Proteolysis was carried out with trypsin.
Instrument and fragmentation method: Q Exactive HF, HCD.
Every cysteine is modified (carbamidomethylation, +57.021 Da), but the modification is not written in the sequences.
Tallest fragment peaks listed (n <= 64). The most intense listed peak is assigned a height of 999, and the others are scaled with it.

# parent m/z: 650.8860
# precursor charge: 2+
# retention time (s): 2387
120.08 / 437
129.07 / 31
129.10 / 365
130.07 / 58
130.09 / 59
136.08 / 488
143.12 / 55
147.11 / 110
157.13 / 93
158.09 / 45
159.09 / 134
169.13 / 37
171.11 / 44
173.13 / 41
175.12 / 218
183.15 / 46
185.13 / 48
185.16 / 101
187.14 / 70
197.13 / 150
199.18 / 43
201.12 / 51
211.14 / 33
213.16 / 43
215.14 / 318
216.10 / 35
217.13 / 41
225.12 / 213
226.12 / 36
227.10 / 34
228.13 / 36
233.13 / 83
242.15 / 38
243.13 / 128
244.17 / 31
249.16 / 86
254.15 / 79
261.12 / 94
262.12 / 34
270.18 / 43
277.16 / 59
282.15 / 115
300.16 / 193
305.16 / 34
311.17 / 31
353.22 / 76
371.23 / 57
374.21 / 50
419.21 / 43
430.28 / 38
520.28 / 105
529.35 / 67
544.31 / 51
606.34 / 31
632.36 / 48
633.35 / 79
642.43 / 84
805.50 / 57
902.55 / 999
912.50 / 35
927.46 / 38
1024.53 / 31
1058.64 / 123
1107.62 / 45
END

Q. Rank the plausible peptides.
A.
* EIGVPYIVAIAR	99%

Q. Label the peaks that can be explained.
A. 902.55 [y8]; 136.08 [imm(Y)]; 215.14 [a2]; 175.12 [y1]; 225.12 [b2-H2O]; 300.16 [b3]; 197.13 [internal VP]; 243.13 [b2]; 1058.64 [y10]; 282.15 [b3-H2O]; 185.16 [internal IV-CO]; 261.12 [internal PY]; 157.13 [internal AI-CO]; 249.16 [internal YI-CO]; 642.43 [y6]; 233.13 [internal PY-CO]; 254.15 [internal GVP]; 529.35 [y5]; 277.16 [internal YI]; 805.50 [y7]; 143.12 [internal IG-CO]; 544.31 [internal PYIVA]; 185.13 [internal AI]; 158.09 [y1-NH3]; 171.11 [internal IG]; 270.18 [internal IGV]; 213.16 [internal IV]; 430.28 [y4]; 169.13 [internal VP-CO]